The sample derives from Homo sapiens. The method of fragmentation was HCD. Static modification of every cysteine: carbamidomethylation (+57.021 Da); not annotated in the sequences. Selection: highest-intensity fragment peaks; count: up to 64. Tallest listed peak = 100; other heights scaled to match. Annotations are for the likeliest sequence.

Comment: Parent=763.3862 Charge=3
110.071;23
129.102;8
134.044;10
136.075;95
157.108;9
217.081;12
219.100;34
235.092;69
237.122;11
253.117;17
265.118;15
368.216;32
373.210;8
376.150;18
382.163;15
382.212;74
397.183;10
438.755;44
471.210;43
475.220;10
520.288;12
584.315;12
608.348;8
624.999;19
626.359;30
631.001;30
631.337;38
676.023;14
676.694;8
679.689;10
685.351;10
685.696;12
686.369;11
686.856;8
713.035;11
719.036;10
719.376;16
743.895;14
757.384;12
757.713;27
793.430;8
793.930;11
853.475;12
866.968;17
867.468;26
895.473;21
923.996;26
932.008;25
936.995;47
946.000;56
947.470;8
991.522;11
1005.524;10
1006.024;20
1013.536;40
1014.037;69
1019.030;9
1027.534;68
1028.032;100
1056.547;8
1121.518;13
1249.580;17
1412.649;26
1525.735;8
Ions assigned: 134.044 (y1); 235.092 (y2); 1121.518 (y9); 1249.580 (y10); 1412.649 (y11); 1525.735 (y12); 626.359 (b6); 382.212 (b7^2+); 438.755 (b8^2+); 520.288 (b9^2+); 584.315 (b10^2+); 743.895 (b12^2+); 793.430 (b13^2+); 866.968 (b14^2+); 895.473 (b15^2+); 946.000 (b16^2+); 1027.534 (b17^2+); 217.081 (y2-18); 608.348 (b6-18); 373.210 (b7-18^2+); 936.995 (b16-18^2+); 1019.030 (b17-17^2+); 757.384 (parent-18^3+); 757.713 (parent-17^3+); 237.122 (int TY-28); 265.118 (int TY); 397.183 (int TGTH); 110.071 (imm H); 136.075 (imm Y); 793.930 (b13^2+ 13C); 867.468 (b14^2+ 13C); 1028.032 (b17^2+ 13C)
Matches:
1. RPITGTHLYQYRVFGTYTD [99%]
Modifications: none
Calculated mass: 2287.1386 Da
Precursor error: -0.8 ppm
Share of listed intensity explained: 60%
Cleavages seen: 12 of 18
Taxon: Homo sapiens
Neutral mass: 2287.137 Da
Order taken from the database: R1-T6, Y11-R12